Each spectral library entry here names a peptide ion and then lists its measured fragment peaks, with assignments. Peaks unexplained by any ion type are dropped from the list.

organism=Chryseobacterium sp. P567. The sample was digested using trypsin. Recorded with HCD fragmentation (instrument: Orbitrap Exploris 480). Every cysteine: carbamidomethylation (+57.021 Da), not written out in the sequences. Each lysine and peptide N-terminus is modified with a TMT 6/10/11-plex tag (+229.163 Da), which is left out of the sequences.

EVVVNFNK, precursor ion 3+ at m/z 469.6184
120.08	67	imm(F)
214.12	5	int VN
230.17	34	whole tag
234.12	6	int NF-CO
262.12	3	int NF
331.22	3	a1
359.21	19	b1
376.28	41	y1
430.29	9	a2
458.28	64	b2
472.31	1	y2-H2O
473.29	10	y2-NH3
490.32	48	y2
529.35	10	a3
557.35	100	b3
620.36	2	y3-NH3
628.42	3	a4
637.39	19	y3
656.42	33	b4
734.40	8	y4-NH3
742.47	4	a5
751.43	10	y4
770.46	21	b5
833.47	1	y5-NH3
Match confidence: 0.99

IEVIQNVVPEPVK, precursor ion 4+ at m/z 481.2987
169.13	19	int VP-CO
186.12	16	int NV-CO
197.13	8	int VP
199.11	22	int PE-CO
214.12	15	int NV
227.10	26	int PE
230.17	18	whole tag
242.15	4	int IQ
243.11	21	int QN
286.70	32	y3++
313.19	5	int NVV
315.26	4	a1
326.17	3	int VPE
342.18	14	int QNV
343.25	9	b1
356.19	3	int IQN
376.28	92	y1
390.74	5	y5-H2O++
399.75	4	y5++
441.25	4	int QNVV
444.30	4	a2
455.26	2	int VIQN
472.30	62	b2
475.34	36	y2
543.37	13	a3
553.36	2	b3-H2O
571.36	100	b3
572.40	67	y3
683.43	8	y4-H2O
684.45	46	b4
701.44	4	y4
798.49	32	y5
812.51	19	b5
897.55	2	y6
898.56	3	a6
909.53	2	b6-NH3
926.55	24	b6
1008.59	2	b7-NH3
1025.62	9	b7
1124.69	4	b8
Match confidence: 0.99